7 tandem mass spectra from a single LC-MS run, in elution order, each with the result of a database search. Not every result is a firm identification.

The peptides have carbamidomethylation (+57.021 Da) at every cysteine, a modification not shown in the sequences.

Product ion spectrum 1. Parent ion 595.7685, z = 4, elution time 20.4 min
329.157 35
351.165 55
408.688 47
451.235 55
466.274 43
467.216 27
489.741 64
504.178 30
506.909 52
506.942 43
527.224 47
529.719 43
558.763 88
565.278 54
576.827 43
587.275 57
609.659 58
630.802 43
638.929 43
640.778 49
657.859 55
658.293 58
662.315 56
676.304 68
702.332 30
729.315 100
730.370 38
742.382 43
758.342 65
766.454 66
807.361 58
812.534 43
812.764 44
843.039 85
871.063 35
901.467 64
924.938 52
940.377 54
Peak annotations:
451.235 → y3 +FER
565.278 → y5 +GG
702.332 → y6 +H
408.688 → y8 2+ +GG
558.763 → y11 2+ +KGD
587.275 → y12 2+ +G
807.361 → y16 2+
Shortlist:
- NLEEGSHPVEN(+0.98)GKGDGGHGGFER - 65%
- N(+0.98)LEEGSHPVENGKGDGGHGGFER - 5%
- something else - 30%

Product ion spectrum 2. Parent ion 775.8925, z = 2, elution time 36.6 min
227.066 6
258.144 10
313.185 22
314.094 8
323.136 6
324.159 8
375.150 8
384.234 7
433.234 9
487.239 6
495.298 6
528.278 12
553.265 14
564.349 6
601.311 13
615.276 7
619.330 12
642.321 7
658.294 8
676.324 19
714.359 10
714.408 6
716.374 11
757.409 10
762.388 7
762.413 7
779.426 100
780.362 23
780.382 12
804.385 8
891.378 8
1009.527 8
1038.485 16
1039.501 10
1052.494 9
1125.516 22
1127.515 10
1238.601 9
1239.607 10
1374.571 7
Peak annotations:
676.324 → y7
804.385 → y8 +Q
1038.485 → y10 +SF
1125.516 → y11 +S
1238.601 → y12 +L
313.185 → b3 +ALQ
258.144 → y3-NH3
495.298 → b5-H2O
1239.607 → y12 M+1
Shortlist:
- ALQLSSFQNESAGAK - 90%
Molecular formula: C66H107N19O24

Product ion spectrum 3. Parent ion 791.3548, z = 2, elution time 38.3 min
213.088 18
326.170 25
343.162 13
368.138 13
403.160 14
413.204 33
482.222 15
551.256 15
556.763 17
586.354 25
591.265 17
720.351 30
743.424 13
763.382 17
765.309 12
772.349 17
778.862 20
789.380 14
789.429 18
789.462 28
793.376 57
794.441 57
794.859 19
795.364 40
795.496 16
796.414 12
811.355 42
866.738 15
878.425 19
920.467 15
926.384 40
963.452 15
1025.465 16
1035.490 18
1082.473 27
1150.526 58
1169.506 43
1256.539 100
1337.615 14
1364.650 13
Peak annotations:
591.265 → y5
811.355 → y7 +GY
926.384 → y8 +D
1025.465 → y9 +V
1082.473 → y10 +G
1169.506 → y11 +S
1256.539 → y12 +S
213.088 → b2 +(+26.02)-DA
326.170 → b3 +I
413.204 → b4 +S
482.222 → b5-H2O
Shortlist:
- (+26.02)-DAISSGVDGYDAETR - 80%
- something else - 20%

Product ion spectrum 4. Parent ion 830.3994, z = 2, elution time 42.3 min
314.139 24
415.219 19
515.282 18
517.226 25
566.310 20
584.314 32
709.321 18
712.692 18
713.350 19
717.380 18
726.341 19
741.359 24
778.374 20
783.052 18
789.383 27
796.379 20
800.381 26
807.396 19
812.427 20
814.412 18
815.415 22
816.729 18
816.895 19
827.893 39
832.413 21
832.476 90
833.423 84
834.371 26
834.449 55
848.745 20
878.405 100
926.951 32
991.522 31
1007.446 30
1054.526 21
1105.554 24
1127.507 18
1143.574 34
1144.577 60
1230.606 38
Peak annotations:
789.383 → y7
1143.574 → y11
1230.606 → y12 +S
517.226 → b6
778.374 → y16-NH3 2+
Shortlist:
- SAAAESPSAVNHLTSAF - 60%
- something else - 40%

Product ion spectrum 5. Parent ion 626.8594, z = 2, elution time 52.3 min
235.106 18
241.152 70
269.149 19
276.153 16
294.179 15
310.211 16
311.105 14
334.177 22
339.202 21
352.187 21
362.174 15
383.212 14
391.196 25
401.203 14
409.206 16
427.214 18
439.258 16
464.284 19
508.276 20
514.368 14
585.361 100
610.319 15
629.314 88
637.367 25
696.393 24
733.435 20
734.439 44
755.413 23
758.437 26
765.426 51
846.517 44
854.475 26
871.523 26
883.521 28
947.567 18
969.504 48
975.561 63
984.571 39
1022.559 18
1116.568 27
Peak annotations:
276.153 → y2 +EK
585.361 → y5 +PIV
883.521 → y8 +GLQ
984.571 → y9 +T
269.149 → b2 +(+26.02)-EL
427.214 → b4 +TG
765.426 → b7 +LQP
696.393 → y6-NH3
352.187 → b3-H2O
409.206 → b4-H2O
241.152 → a2
310.211 → int PIV
339.202 → int LQP
Shortlist:
- (+26.02)-ELTGLQPIVEK - 85%
- something else - 15%

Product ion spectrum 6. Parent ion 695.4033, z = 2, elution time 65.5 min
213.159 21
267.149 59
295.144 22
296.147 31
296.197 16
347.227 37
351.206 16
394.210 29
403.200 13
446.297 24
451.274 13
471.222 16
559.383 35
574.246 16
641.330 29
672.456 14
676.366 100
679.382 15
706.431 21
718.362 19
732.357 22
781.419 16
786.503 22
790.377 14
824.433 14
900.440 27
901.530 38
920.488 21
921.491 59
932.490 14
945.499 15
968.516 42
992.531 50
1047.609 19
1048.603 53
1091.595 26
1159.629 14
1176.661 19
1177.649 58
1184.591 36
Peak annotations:
347.227 → y3 +SLK
446.297 → y4 +V
559.383 → y5 +L
672.456 → y6 +L
786.503 → y7 +N
901.530 → y8 +N(+0.98)
451.274 → y8 2+
1048.603 → y9 +F
1177.649 → y10 +E
213.159 → b2 +VL
1159.629 → y10-H2O
Shortlist:
- VLEFN(+0.98)NLLVSLK - 95%
Molecular formula: C65H108N14O19

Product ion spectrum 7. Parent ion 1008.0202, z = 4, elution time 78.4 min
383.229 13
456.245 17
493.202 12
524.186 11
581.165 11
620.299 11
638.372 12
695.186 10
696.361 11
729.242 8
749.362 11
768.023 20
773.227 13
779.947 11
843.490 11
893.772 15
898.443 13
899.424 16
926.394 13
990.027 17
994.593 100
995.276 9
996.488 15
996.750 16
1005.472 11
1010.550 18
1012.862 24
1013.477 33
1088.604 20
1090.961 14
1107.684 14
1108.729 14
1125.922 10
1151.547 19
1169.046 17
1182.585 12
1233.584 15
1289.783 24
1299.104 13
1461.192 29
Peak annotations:
994.593 → y9
1107.684 → y10 +I
899.424 → b16 2+
1013.477 → b18 2+ +DI
1151.547 → b20 2+ +LY
768.023 → b20 3+
1461.192 → b25 2+
Shortlist:
- GVDHLSDMLVHYNQTSDILYYEVLDIPLPELQGLK selected as M+1 - 60%
- something else - 40%

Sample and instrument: The sample analysed here came from Arabidopsis thaliana. Experimental condition: extract: IgG bead affinity purification, in-gel tryptic digest. The digestion used trypsin. The peptides were measured on maXis.